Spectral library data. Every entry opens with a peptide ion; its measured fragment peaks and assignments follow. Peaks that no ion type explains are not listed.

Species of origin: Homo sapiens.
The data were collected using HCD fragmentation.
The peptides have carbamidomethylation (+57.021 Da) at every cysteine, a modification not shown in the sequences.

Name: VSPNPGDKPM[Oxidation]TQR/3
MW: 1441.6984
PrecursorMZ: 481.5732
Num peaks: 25
157.097 1 internal-SP-CO
159.113 25 a2
167.082 19 internal-SP-H2O
175.119 5 y1
184.108 19 internal-PN-CO
185.092 2 internal-SP
187.108 21 b2
212.103 100 internal-PN
244.130 1 internal-DK
270.108 7 internal-PGD
303.177 1 y2
380.193 1 b4-H2O
398.204 11 b4
404.225 2 y3
419.539 2 y11+++
474.734 1 y8++
491.262 7 y9-CH4SO++
523.260 42 y9++
571.765 1 y10-NH3++
580.279 2 y10++
584.316 13 y5-CH4SO
628.806 12 y11++
648.315 22 y5
776.413 6 y6
1045.513 2 y9
Certainty: firm, 99%

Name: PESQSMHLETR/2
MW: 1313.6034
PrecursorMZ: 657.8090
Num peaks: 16
110.071 7 immonium H
158.092 5 y1-NH3
175.119 29 y1
199.108 41 a2
216.098 9 internal-SQ
227.103 55 b2
276.167 100 y2
314.134 10 b3
405.210 30 y3
424.185 6 b4-H2O
442.196 7 b4
518.295 24 y4
655.353 51 y5
786.401 9 y6
873.428 31 y7
1088.512 41 y9
Certainty: firm, 99%

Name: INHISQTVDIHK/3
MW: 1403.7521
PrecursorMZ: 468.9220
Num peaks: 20
110.073 100 immonium H
129.104 67 y1-H2O
130.088 18 y1-NH3
147.115 44 y1
266.165 26 y2-H2O
284.175 63 y2
347.189 12 b6++
348.169 20 b3-NH3
365.197 64 b3
397.260 39 y3
478.285 26 b4
512.289 89 y4
593.350 24 y5-H2O
611.359 37 y5
637.341 12 y11-H2O++
693.374 16 b6
712.408 44 y6
776.411 15 b7-H2O
794.427 12 b7
927.501 16 y8
Certainty: good, 90%

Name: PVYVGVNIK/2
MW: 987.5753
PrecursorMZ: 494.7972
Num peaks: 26
129.103 10 y1-H2O
130.087 5 y1-NH3
136.077 11 immonium Y
147.113 7 y1
157.098 2 internal-VG
169.135 100 a2
197.130 42 b2
200.141 5 internal-NI-CO
214.120 1 internal-VN
228.134 2 internal-NI
235.145 11 internal-VY-CO
260.198 6 y2
263.141 5 internal-VY
271.142 18 internal-GVN
320.163 4 internal-YVG
356.229 6 y3-H2O
357.215 6 y3-NH3
360.193 13 b3
370.213 4 internal-VGVN
374.242 18 y3
384.225 7 internal-GVNI
419.232 2 internal-VYVG
473.311 2 y4
530.333 26 y5
792.466 52 y7
891.533 12 y8
Certainty: firm, 99%

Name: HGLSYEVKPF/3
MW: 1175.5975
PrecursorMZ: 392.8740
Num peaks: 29
110.072 15 immonium H
120.082 8 immonium F
136.076 100 immonium Y
166.087 3 y1
167.093 1 a2
183.114 3 internal-LS-H2O
195.089 21 b2
201.124 3 internal-LS
226.155 5 internal-KP
228.172 6 internal-VK
263.140 79 y2
265.119 2 internal-YE-CO
290.162 14 b3-H2O
293.113 3 internal-YE
308.172 10 b3
339.203 4 internal-EVK-H2O
357.213 1 internal-EVK
367.208 2 a4
373.222 2 y3-H2O
377.194 58 b4-H2O
391.235 13 y3
395.205 38 b4
490.305 19 y4
530.276 5 a5
540.258 13 b5-H2O
558.269 20 b5
601.337 17 y5-H2O
619.347 9 y5
687.316 5 b6
Certainty: firm, 99%